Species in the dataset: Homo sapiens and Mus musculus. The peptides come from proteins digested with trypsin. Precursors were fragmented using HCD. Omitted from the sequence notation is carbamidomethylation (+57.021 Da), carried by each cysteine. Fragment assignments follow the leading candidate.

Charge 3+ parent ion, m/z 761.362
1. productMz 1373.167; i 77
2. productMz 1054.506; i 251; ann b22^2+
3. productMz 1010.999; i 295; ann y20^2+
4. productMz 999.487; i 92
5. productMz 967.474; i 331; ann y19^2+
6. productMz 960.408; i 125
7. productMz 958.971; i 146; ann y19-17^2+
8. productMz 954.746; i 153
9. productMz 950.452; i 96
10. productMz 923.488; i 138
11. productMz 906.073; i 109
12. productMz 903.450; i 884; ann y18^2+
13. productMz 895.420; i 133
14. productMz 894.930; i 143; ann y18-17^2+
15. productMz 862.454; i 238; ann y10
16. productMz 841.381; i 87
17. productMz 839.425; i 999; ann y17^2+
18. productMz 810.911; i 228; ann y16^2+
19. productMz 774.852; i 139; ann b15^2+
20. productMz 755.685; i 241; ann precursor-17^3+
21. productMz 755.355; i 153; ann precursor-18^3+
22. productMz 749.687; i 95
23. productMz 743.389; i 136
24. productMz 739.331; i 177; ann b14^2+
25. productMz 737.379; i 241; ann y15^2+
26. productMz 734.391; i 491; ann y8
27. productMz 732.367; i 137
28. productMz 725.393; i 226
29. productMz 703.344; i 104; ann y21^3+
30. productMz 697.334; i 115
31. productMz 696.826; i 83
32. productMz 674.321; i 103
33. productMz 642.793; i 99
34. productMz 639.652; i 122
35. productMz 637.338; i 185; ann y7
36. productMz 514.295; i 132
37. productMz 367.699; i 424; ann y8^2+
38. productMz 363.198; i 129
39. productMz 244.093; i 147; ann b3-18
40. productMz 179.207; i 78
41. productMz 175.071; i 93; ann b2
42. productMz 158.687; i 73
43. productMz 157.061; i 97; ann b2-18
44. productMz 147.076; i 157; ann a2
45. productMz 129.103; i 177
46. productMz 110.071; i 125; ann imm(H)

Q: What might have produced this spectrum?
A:
#1 SSSSQQGFFNRGHGAPPGGPGPR [very high]